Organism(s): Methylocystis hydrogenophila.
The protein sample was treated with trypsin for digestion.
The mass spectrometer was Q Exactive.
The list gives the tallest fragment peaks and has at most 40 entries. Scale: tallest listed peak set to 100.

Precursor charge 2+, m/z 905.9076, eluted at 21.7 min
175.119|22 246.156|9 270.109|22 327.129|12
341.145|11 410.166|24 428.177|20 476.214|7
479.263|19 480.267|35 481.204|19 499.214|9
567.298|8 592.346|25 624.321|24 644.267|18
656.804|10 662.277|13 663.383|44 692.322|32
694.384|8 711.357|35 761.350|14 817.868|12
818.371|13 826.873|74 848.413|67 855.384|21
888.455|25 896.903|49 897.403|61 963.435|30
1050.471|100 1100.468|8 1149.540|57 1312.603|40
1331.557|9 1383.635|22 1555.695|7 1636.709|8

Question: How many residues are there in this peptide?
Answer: Length: 18 residues.

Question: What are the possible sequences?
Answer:
1. TGPGDAYVSDHSGSPHAR [0.99]

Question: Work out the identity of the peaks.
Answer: 175.12 = y1, 246.16 = y2, 480.27 = y4, 567.30 = y5, 624.32 = y6, 711.36 = y7, 848.41 = y8, 963.44 = y9, 1050.47 = y10, 1149.54 = y11, 1312.60 = y12, 656.80 = y12++, 1383.64 = y13, 692.32 = y13++, 1555.70 = y15, 826.87 = y16++, 855.38 = y17++, 428.18 = b5, 499.21 = b6, 662.28 = b7, 761.35 = b8, 1100.47 = b11, 1331.56 = b14, 1636.71 = b17, 817.87 = y16-H2O++, 410.17 = b5-H2O, 481.20 = b6-H2O, 644.27 = b7-H2O, 896.90 = p-H2O++, 897.40 = p-NH3++, 270.11 = internal PGD, 327.13 = internal GPGD, 341.15 = internal PGDA, 818.37 = y16-H2O++ iso1

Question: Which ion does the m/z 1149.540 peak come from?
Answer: Ion: y11. m/z: 1149.540. Corresponds to the last 11 residues (VSDHSGSPHAR), charge 1+.

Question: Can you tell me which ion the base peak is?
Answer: m/z 1050.471 is labelled y10, which refers to the last 10 residues (SDHSGSPHAR), charge 1+.

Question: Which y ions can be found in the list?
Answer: y1, y2, y4, y5, y6, y7, y8, y9, y10, y11, y12, y13, y15, y16 and y17.

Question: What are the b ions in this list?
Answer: b5, b6, b7, b8, b11, b14 and b17.